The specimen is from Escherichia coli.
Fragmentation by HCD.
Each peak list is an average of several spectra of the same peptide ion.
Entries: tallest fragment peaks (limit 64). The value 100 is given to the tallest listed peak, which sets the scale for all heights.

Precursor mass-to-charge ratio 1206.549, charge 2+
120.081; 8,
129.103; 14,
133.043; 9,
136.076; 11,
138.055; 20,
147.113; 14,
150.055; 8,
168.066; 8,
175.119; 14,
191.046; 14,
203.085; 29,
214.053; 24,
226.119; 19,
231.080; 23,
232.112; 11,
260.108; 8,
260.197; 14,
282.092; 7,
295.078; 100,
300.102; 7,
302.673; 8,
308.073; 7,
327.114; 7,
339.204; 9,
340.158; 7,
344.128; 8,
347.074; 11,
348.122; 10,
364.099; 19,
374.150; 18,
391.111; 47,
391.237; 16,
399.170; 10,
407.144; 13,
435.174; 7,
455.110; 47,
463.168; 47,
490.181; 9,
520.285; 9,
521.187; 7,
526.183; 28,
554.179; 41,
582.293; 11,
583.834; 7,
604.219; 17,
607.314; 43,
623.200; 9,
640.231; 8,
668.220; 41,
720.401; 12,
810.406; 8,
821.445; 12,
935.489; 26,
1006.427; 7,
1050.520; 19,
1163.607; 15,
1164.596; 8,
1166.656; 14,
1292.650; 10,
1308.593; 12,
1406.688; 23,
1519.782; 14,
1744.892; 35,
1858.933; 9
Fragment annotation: 147.113 [y(1) +K], 260.197 [y(2) +L], 391.237 [y(3) +M], 520.285 [y(4) +E], 607.314 [y(5) +S], 720.401 [y(6) +I], 821.445 [y(7) +T], 935.489 [y(8) +N], 1050.520 [y(9) +D], 1163.607 [y(10) +L], 582.293 [y(10)++], 1292.650 [y(11) +E], 1406.688 [y(12) +N], 1519.782 [y(13) +L], 1744.892 [y(15) +PQ], 1858.933 [y(16) +N], 295.078 [b(2) +M(ox)M(ox)], 455.110 [b(3) +C(cam)], 554.179 [b(4) +V], 668.220 [b(5) +N], 1006.427 [b(8) +PQL], 129.103 [y(1)-H2O], 231.080 [b(2)-CH4SO], 391.111 [b(3)-CH4SO], 490.181 [b(4)-CH4SO], 604.219 [b(5)-CH4SO], 526.183 [a(4)], 640.231 [a(5)], 226.119 [internal-PQ], 232.112 [internal-C(cam)V-CO], 260.108 [internal-C(cam)V], 308.073 [internal-M(ox)C(cam)], 339.204 [internal-PQL], 340.158 [internal-NPQ], 348.122 [internal-SEM], 374.150 [internal-C(cam)VN], 407.144 [internal-M(ox)C(cam)V], 521.187 [internal-M(ox)C(cam)VN], 133.043 [immonium C(cam)], 1164.596 [y(10) iso1]
Top hit: M(ox)M(ox)C(cam)VNPQLNELDNTISEMLK
Posterior probability: 99%
Also possible: none close
Modified residues: oxidation on M1, oxidation on M2 and carbamidomethylation on C3
Intensity explained: 71%
Backbone bonds with an ion: 17 of 19